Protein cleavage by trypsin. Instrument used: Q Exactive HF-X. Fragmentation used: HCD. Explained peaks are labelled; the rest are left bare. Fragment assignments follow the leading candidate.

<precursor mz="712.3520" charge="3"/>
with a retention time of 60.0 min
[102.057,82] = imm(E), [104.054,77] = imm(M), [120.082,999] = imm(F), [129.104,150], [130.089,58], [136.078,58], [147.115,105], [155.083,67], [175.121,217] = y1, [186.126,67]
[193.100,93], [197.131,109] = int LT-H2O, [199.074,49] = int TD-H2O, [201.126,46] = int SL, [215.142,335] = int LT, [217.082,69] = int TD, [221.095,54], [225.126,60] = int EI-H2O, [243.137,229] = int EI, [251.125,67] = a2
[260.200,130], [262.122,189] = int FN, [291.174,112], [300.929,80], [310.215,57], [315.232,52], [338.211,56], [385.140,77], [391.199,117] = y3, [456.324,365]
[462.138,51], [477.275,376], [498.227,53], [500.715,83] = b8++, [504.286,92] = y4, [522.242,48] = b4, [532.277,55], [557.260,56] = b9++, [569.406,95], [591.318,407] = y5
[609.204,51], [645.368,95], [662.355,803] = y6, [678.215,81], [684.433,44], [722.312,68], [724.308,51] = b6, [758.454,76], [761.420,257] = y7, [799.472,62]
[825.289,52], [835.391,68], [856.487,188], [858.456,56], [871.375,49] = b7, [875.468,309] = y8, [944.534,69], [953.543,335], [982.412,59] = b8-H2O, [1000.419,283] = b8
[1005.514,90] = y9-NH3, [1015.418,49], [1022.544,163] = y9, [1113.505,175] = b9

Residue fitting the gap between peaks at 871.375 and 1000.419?
The gap is 129.044, which matches glutamate (E), residue mass 129.043.

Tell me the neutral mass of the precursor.
It is 2134.034 Da, since (m/z − 1.00728) × 3 gives that value.

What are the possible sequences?
MFKDSDFEIFNVASLTDR
How sure: 0.99